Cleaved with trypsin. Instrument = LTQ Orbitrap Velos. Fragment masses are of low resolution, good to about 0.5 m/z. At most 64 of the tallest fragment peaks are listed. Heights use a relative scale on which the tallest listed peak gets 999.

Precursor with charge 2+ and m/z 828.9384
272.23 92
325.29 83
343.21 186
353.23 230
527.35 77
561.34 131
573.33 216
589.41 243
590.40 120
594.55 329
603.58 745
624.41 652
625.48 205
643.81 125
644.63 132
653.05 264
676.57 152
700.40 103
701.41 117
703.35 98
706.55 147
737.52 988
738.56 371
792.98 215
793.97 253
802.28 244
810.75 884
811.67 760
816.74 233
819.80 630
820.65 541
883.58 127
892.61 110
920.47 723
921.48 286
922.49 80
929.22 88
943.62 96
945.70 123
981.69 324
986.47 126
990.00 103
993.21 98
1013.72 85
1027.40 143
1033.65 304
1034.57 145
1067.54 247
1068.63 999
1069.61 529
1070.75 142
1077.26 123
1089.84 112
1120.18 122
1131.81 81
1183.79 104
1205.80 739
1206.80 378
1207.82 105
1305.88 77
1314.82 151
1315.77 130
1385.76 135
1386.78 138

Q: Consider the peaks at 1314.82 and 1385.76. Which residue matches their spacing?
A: Peak-to-peak difference 70.94; matches alanine (A), residue mass 71.04.

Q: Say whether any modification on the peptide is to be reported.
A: Yes, it is modified: cyclisation to pyroglutamate on the N-terminus.

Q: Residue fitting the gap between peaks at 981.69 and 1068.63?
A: Observed difference: 86.94. Matching residue: serine (S). Residue mass: 87.03.

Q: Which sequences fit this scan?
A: (pyro)-QAAVVHSEDLPALAPR [almost certain, 99%]

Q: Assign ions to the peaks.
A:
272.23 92 y2
325.29 83 y3-H2O or a4
343.21 186 y3
353.23 230 b4
527.35 77 y5
561.34 131 a6
573.33 216 ?
589.41 243 b6
590.40 120 b6+i
594.55 329 ?
603.58 745 y11²⁺
624.41 652 y6
625.48 205 y6+i
643.81 125 ?
644.63 132 ?
653.05 264 y12²⁺
676.57 152 ?
700.40 103 ?
701.41 117 ?
703.35 98 ?
706.55 147 ?
737.52 988 y7
738.56 371 y7+i
792.98 215 ?
793.97 253 ?
802.28 244 ?
810.75 884 ?
811.67 760 ?
816.74 233 ?
819.80 630 precursor-H2O²⁺
820.65 541 ?
883.58 127 ?
892.61 110 ?
920.47 723 b9
921.48 286 b9+i
922.49 80 ?
929.22 88 ?
943.62 96 ?
945.70 123 ?
981.69 324 y9
986.47 126 ?
990.00 103 ?
993.21 98 ?
1013.72 85 ?
1027.40 143 ?
1033.65 304 b10
1034.57 145 b10+i
1067.54 247 ?
1068.63 999 y10
1069.61 529 y10+i
1070.75 142 ?
1077.26 123 ?
1089.84 112 ?
1120.18 122 ?
1131.81 81 ?
1183.79 104 ?
1205.80 739 y11
1206.80 378 y11+i
1207.82 105 ?
1305.88 77 ?
1314.82 151 b13
1315.77 130 b13+i
1385.76 135 b14
1386.78 138 y13-NH3

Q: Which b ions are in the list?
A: b4, b6, b9, b10, b13 and b14.

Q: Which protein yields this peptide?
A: CP-type G domain-containing protein (POPTR_001G124900, U5GRL8, Populus trichocarpa), residues 355 to 370; it is shared, with other genes numbering 1.